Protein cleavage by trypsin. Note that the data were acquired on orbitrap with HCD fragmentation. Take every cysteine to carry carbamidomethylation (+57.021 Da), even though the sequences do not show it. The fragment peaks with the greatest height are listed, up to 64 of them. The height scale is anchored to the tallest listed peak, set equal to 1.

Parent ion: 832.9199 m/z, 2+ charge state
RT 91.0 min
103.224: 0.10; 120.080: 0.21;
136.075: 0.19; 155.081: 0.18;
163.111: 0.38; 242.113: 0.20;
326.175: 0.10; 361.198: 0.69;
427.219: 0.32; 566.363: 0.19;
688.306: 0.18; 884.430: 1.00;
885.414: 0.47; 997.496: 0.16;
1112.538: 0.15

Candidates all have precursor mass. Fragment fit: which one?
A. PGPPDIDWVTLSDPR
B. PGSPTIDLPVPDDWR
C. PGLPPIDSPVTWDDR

B
The counts of b and y ions that match are 1 for A, 7 for B and 1 for C.

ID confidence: secure
Annotation: 155.081 = b(2) | 242.113 = b(3) | 361.198 = y(2) | 427.219 = int. PTID | 688.306 = y(5) | 884.430 = y(7) | 997.496 = y(8) | 1112.538 = y(9)